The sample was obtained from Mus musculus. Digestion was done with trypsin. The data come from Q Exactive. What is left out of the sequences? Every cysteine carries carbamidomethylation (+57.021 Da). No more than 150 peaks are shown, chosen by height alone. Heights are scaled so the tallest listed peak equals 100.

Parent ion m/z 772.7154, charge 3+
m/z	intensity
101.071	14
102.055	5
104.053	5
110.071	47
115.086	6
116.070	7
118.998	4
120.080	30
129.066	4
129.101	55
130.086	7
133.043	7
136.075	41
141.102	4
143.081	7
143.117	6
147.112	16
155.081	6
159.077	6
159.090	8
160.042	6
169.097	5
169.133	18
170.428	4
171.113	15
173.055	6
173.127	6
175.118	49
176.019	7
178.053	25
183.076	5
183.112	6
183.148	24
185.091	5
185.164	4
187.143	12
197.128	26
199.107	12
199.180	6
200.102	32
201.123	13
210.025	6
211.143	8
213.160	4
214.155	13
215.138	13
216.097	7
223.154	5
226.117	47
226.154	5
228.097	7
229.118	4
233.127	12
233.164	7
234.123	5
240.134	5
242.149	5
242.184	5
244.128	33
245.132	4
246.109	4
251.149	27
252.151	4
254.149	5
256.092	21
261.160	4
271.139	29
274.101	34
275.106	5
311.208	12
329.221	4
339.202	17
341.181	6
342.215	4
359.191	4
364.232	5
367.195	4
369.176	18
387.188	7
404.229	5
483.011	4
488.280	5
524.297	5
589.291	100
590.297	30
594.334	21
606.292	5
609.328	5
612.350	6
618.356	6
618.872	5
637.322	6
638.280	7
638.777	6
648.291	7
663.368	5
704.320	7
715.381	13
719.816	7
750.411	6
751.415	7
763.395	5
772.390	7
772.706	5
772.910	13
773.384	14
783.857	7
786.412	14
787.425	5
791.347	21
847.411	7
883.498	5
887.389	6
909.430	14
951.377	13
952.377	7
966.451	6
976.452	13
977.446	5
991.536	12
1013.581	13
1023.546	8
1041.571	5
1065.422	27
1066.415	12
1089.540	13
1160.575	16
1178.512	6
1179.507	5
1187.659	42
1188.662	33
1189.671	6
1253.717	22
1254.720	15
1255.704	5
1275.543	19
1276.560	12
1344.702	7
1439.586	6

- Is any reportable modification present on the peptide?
  The answer is no.

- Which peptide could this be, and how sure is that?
  DGTIIHLKYPLNCSDPTSER (confidence 0.99)

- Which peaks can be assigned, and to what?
  y5 (589.29), y1 (175.12), immonium H (110.07), immonium Y (136.08), b3 (274.10), y5 isotope (590.30), y9 (1065.42), b3-H2O (256.09), y7 (791.35), y11 (1275.54), b4-H2O (369.18), y8 (951.38), a9 (1013.58), b9-H2O (1023.55), b4 (387.19), y6 (704.32), y12++ (719.82), y8 isotope (952.38), y11++ (638.28), y13++ (783.86), immonium C(cam) (133.04), b7 (750.41), b6 (637.32), y11++ isotope (638.78), y10 (1178.51), b2 (173.06), internal IIH (364.23), immonium E (102.06), b13++ (763.40), b9 (1041.57), p+++ (772.71), y10 isotope (1179.51), b3 isotope (275.11), a6 (609.33), a3 (246.11), a4 (359.19)

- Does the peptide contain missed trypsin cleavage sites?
  Missed after K8; count 1.